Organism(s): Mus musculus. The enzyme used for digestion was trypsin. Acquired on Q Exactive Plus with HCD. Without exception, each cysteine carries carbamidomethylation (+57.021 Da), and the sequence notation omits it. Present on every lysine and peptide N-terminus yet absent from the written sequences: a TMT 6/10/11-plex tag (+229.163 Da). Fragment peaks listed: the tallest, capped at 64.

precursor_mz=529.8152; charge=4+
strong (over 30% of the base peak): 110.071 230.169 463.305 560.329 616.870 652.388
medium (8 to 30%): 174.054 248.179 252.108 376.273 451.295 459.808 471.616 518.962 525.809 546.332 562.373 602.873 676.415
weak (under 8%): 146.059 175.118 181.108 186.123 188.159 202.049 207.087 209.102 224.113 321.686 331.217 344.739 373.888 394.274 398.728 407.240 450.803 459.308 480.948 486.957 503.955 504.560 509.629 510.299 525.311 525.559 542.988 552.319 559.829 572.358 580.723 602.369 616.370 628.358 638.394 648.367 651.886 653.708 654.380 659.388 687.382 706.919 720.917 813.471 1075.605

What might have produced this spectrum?
TKVNW[Dioxidation]LAHNVSK (prob. 90%)

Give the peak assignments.
mz,ion
110.07,immonium H
181.11,internal AH-CO
209.10,internal AH
224.11,internal HN-CO
230.17,intact tag
252.11,internal HN
331.22,b1
344.74,b2 2+
376.27,y1
394.27,b3 2+
398.73,y5-NH3 2+
407.24,y5 2+
451.30,b4 2+
463.31,y2
480.95,b8 3+
518.96,b9 3+
525.31,parent-H2O 4+
525.56,parent-NH3 4+
525.81,parent-NH3 4+ M+1
560.33,b5 2+
562.37,y3
616.87,b6 2+
652.39,b7 2+
659.39,y4-NH3
676.42,y4
720.92,b8 2+
813.47,y5

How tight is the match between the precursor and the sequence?
Using the theoretical m/z of 529.8175, one obtains an error of -4.3 ppm.

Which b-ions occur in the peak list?
b1, b2, b3, b4, b5, b6, b7, b8 and b9.

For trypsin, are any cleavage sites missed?
Cleavage was missed after K2, for a total of 1.

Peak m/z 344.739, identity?
m/z 344.739 represents b2 2+, namely the first 2 residues (TK), charge 2+.